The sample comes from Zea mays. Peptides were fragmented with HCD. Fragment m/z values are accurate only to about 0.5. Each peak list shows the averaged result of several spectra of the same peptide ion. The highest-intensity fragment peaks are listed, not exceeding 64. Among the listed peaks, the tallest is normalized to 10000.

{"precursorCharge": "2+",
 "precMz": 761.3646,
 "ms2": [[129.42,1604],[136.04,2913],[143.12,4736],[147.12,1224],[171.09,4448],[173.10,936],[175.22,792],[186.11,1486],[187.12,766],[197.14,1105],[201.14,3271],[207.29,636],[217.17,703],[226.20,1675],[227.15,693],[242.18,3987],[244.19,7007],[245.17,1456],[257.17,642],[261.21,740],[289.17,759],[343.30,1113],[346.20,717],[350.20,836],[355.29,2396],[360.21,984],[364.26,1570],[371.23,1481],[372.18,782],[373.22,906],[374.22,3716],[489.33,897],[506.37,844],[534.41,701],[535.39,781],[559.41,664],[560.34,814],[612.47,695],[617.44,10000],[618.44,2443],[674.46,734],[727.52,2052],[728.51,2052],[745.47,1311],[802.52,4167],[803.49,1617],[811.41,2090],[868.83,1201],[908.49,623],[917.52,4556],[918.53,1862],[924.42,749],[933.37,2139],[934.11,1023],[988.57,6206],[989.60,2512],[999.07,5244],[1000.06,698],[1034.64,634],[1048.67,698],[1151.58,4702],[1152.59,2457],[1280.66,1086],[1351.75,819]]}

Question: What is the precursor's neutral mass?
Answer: From (m/z − 1.00728) × 2 we get 1520.715 Da.

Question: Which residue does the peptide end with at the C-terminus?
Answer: K, that is, lysine.

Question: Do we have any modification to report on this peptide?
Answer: No.

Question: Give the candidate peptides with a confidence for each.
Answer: GLAEYADGQPFEPK, 99%

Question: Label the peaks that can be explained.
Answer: [(136.04, "Imm-Y"), (143.12, "a2+"), (147.12, "y1+"), (171.09, "b2+"), (226.20, "y2-H2O+"), (242.18, "b3+"), (244.19, "y2+"), (343.30, "a4+"), (355.29, "y3-H2O+"), (371.23, "b4+"), (373.22, "y3+"), (506.37, "a5+"), (534.41, "b5+"), (617.44, "y5+"), (618.44, "y5+ iso1"), (727.52, "y6-H2O+"), (728.51, "y6-NH3+"), (745.47, "y6+"), (802.52, "y7+"), (803.49, "y7+ iso1"), (917.52, "y8+"), (918.53, "y8+ iso1"), (988.57, "y9+"), (989.60, "y9+ iso1"), (1151.58, "y10+"), (1152.59, "y10+ iso1"), (1280.66, "y11+"), (1351.75, "y12+")]